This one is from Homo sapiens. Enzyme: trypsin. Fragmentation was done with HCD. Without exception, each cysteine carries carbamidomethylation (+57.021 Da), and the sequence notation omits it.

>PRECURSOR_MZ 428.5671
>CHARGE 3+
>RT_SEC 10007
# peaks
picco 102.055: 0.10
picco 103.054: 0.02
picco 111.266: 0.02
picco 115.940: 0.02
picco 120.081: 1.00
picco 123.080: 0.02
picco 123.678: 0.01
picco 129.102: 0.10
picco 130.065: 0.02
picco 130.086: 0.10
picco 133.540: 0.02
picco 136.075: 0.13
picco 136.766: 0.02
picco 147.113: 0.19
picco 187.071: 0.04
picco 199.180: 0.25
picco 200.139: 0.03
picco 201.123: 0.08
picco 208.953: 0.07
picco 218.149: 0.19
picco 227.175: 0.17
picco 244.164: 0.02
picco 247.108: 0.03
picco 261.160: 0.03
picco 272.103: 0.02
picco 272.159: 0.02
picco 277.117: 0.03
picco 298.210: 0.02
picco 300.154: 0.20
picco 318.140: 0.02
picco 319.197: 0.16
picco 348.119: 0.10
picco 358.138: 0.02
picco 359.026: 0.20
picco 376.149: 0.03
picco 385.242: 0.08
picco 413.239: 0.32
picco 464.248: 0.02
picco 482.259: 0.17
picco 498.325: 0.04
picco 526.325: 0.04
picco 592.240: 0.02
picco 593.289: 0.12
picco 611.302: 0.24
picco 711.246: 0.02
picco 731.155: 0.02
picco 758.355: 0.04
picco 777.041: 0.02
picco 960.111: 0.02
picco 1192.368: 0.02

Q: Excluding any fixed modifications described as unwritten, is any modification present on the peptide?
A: No, there is none to report.

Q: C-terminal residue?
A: Lysine [K].

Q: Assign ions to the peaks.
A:
  147.113 y1
  218.149 y2
  319.197 y3
  482.259 y4
  611.302 y5
  227.175 b2
  298.210 b3
  413.239 b4
  526.325 b5
  129.102 y1-H2O
  130.086 y1-NH3
  200.139 y2-H2O
  201.123 y2-NH3
  464.248 y4-H2O
  593.289 y5-H2O
  199.180 a2
  385.242 a4
  498.325 a5
  187.071 AD internal
  261.160 IF internal
  277.117 FE internal
  300.154 IAD internal
  102.055 imm. E
  120.081 imm. F
  136.075 imm. Y

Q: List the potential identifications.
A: IIADIFEYTAK 0.99

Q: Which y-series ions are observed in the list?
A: y1, y2, y3, y4 and y5.

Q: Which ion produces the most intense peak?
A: m/z 120.081, ion imm. F, the immonium ion of phenylalanine.

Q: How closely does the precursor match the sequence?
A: Against the calculated m/z of 428.5676, the error is -1.1 ppm.